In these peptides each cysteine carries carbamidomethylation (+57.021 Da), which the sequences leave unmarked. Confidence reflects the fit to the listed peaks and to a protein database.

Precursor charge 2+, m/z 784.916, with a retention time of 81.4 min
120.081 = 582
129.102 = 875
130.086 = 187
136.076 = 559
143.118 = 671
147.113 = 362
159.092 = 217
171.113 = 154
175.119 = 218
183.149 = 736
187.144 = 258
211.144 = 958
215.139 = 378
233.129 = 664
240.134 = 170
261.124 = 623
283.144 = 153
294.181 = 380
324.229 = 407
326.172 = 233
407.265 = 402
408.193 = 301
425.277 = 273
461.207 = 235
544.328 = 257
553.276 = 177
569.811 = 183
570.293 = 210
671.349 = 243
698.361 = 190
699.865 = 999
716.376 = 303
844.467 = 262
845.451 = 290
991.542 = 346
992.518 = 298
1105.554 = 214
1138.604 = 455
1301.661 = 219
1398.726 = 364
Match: GIPYFFKGDHLFK
Est. probability: 99%
Modified residues: none
Formula: C79H109N17O17
Monoisotopic mass: 1567.8187 Da
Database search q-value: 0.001
Peptide ends: one end was not made by the enzyme
Fragment matches: 147.113 -> y1 | 294.181 -> y2 | 407.265 -> y3 | 544.328 -> y4 | 716.376 -> y6 | 844.467 -> y7 | 991.542 -> y8 | 1138.604 -> y9 | 569.811 -> y9++ | 1301.661 -> y10 | 1398.726 -> y11 | 699.865 -> y11++ | 171.113 -> b2 | 129.102 -> y1-H2O | 130.086 -> y1-NH3 | 698.361 -> y6-H2O | 143.118 -> a2 | 183.149 -> IP-CO internal | 211.144 -> IP internal | 233.129 -> PY-CO internal | 261.124 -> PY internal | 408.193 -> PYF internal | 120.081 -> imm F | 136.076 -> imm Y

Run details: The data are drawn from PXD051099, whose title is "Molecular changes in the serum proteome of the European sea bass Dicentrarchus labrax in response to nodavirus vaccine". Sample: Dicentrarchus labrax. The study characterises the serum proteome of European sea bass by shotgun proteomics and compares serum from fish vaccinated against red-spotted grouper nervous necrosis nodavirus (RGNNV) with serum from unvaccinated fish. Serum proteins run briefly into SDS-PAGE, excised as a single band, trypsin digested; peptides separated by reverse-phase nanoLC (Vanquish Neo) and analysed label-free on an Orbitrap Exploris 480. Conditions of this sample: material: blood serum. Digestion enzyme: trypsin. Acquisition was done on Orbitrap Exploris 480.